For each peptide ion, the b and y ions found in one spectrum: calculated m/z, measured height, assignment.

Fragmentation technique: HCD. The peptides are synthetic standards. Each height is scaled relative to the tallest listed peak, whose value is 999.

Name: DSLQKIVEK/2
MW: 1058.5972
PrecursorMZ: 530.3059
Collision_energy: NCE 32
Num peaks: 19
147.113 999 y1
203.066 490 b2
276.155 629 y2
316.150 220 b3
343.198 20 b6++
372.734 80 y6++
375.224 619 y3
429.276 490 y7++
444.209 280 b4
472.792 709 y8++
488.308 569 y4
572.304 140 b5
616.403 869 y5
685.388 569 b6
744.461 909 y6
784.456 300 b7
857.545 320 y7
913.499 140 b8
944.578 20 y8

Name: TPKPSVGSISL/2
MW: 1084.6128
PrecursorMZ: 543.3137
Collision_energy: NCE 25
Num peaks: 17
132.102 171 y1
199.108 57 b2
219.134 999 y2
327.203 143 b3
332.218 57 y3
377.708 143 b8++
434.250 171 b9++
476.271 29 y5
477.766 457 b10++
492.790 171 y10++
610.356 143 b6
667.377 86 b7
754.409 428 b8
759.425 228 y8
867.493 913 b9
887.520 57 y9
954.525 143 b10

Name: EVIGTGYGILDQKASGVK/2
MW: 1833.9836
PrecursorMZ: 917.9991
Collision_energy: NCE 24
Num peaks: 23
147.113 42 y1
229.118 208 b2
303.203 42 y3
390.235 146 y4
461.272 42 y5
500.271 62 b5
589.367 62 y6
668.367 62 y13++
717.425 354 y7
718.891 187 y14++
720.356 83 b7
747.402 666 y15++
803.944 999 y16++
832.452 166 y8
890.462 83 b9
945.536 395 y9
1058.620 62 y10
1115.642 500 y11
1118.573 146 b11
1278.705 146 y12
1335.727 291 y13
1436.774 62 y14
1493.796 146 y15

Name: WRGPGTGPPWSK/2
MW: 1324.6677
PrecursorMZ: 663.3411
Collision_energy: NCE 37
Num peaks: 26
147.113 310 y1
234.145 589 y2
343.188 190 b2
356.680 90 b7++
400.209 40 b3
405.206 340 b8++
420.224 50 y3
453.733 210 b9++
497.262 20 b4
517.277 170 y4
546.772 50 b10++
554.283 60 b5
570.301 30 y11++
590.288 60 b11++
614.330 240 y5
655.331 140 b6
671.351 90 y6
712.353 999 b7
772.399 10 y7
809.405 150 b8
829.420 10 y8
906.458 40 b9
926.473 50 y9
983.495 150 y10
1092.537 220 b10
1179.569 100 b11

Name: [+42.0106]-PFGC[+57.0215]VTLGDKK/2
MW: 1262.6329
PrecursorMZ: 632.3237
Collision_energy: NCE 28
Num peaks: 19
147.113 140 y1
275.208 450 y2
287.139 569 b2
344.160 440 b3
390.235 60 y3
447.256 330 y4
460.747 60 y8++
489.258 240 y9++
504.191 190 b4
560.340 220 y5
603.260 90 b5
661.388 539 y6
704.307 130 b6
760.456 370 y7
817.391 10 b7
874.413 20 b8
920.487 360 y8
977.508 999 y9
1124.577 589 y10

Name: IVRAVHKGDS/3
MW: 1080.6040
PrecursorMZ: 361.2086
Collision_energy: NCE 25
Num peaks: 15
106.050 100 y1
220.653 10 b4++
272.130 70 y5++
338.716 20 b6++
369.261 20 b3
402.764 110 b7++
406.193 110 y4
431.275 70 b8++
435.233 200 y8++
440.298 60 b4
484.767 999 y9++
488.788 240 b9++
539.366 60 b5
543.252 120 y5
676.425 50 b6

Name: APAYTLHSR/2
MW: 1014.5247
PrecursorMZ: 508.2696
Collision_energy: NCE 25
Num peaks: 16
169.097 210 b2
175.119 20 y1
240.134 130 b3
262.151 50 y2
388.706 60 y6++
399.210 90 y3
403.198 70 b4
424.225 130 y7++
472.751 999 y8++
504.245 40 b5
512.294 100 y4
613.342 280 y5
754.388 20 b7
776.405 270 y6
847.442 400 y7
944.495 20 y8

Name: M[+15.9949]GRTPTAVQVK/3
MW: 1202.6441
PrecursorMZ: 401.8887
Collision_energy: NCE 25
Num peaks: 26
147.113 250 y1
231.610 70 b4++
237.158 110 y4++
246.181 210 y2
272.676 70 y5++
280.136 120 b5++
330.660 140 b6++
361.165 30 b3
366.179 70 b7++
371.727 160 y7++
374.240 260 y3
415.713 40 b8++
462.213 190 b4
473.308 629 y4
479.742 20 b9++
500.301 40 y9++
528.812 649 y10++
544.345 999 y5
559.266 10 b5
645.393 280 y6
660.313 70 b6
731.350 90 b7
742.446 60 y7
830.419 30 b8
843.493 10 y8
958.477 10 b9

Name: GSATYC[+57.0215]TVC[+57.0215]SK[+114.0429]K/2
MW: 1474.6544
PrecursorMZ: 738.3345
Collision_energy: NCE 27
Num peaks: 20
147.113 80 y1
216.098 50 b3
317.146 190 b4
389.251 50 y2
476.283 130 y3
480.209 90 b5
498.734 80 y7++
580.265 200 y8++
630.789 340 y9++
636.313 390 y4
640.240 50 b6
666.308 220 y10++
709.824 90 y11++
735.382 250 y5
836.429 460 y6
840.356 50 b8
996.460 999 y7
1159.523 569 y8
1260.571 130 y9
1329.556 60 b11

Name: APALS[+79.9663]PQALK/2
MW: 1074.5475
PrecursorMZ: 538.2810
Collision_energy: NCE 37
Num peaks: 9
147.113 999 y1
169.097 509 b2
240.134 330 b3
260.197 290 y2
331.234 170 y3
502.762 120 y9++
556.345 589 y5
723.344 120 y6
907.465 130 y8